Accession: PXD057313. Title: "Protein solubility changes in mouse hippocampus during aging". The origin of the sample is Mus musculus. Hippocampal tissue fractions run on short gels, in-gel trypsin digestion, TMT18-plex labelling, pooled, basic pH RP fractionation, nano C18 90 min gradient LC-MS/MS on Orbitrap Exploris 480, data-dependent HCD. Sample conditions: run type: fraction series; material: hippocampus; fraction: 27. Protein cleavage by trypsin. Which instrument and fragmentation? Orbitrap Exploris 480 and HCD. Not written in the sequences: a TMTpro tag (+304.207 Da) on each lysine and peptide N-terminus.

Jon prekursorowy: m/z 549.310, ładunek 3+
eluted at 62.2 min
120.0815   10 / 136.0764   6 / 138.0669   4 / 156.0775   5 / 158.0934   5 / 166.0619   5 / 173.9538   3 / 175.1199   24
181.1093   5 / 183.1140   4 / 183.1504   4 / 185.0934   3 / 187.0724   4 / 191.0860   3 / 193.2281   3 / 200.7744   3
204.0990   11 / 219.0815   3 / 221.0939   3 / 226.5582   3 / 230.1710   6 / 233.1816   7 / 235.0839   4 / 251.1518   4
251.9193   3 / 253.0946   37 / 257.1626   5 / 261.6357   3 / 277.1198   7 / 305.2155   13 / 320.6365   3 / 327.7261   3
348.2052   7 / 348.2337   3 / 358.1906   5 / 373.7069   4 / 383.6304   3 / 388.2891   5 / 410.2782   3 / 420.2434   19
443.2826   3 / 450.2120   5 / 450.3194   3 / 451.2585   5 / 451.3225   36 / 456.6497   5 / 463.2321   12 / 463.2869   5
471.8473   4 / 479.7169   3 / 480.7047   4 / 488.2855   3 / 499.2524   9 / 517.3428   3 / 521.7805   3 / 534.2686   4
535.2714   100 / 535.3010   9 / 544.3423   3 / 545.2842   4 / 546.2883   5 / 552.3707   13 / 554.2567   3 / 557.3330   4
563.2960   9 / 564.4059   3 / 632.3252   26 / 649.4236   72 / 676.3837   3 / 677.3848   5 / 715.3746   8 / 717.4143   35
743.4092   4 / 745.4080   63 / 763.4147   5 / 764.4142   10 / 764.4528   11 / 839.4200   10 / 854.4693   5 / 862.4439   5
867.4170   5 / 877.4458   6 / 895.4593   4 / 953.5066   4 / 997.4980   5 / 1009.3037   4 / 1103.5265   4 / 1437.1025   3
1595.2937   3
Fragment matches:
LH internal 251.1518
HD internal 253.0946
cleaved tag 305.2155
PLH internal 348.2052
b1 420.2434
y5++ 451.2585
y1 451.3225
DPLH internal 463.2321
b6++ 499.2524
b2 535.2714
y2 552.3707
b3 632.3252
y3 649.4236
a4 717.4143
b4 745.4080
y4 764.4528
b6 997.4980
Candidate: DDPLHDPTK
Estimated probability: 99%
Chemical formula: C60[13C]14H118N14[15N]4O23 | Theoretical neutral mass: 1644.8968 Da | Backbone bonds with an ion: 8 of 8 | Protein: Protein shisa-9 (Shisa9, Q9CZN4) | Position in protein: 139-147 | Taxon: Mus musculus | Observed mass: 1644.908 Da | Order taken from the database: none